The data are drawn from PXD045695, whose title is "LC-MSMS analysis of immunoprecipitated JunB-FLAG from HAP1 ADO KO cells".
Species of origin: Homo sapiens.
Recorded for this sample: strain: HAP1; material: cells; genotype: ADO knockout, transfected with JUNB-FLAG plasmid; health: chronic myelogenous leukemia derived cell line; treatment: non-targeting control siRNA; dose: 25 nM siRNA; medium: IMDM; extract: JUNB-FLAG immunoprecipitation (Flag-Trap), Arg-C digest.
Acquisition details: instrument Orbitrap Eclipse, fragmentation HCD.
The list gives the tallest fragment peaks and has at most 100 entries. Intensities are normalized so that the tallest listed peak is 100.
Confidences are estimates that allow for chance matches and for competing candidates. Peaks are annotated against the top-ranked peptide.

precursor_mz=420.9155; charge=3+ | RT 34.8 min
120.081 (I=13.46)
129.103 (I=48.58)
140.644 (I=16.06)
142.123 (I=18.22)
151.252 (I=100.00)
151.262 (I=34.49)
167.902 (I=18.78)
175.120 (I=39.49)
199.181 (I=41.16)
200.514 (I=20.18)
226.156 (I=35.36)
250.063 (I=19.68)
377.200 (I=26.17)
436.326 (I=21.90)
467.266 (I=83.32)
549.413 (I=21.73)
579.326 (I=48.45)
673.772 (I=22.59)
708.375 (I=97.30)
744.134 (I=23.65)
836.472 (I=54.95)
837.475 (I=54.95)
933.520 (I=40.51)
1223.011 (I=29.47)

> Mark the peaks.
175.120 -> y1; 579.326 -> y4; 708.375 -> y5; 836.472 -> y6; 933.520 -> y7; 467.266 -> y7^2; 199.181 -> a2; 226.156 -> int PK; 837.475 -> y6 M+1

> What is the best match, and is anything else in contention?
ILTPKEYLQR (confidence 99%)

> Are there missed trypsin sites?
Yes: after K5 (1 in all).

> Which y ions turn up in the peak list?
y1, y4, y5, y6 and y7.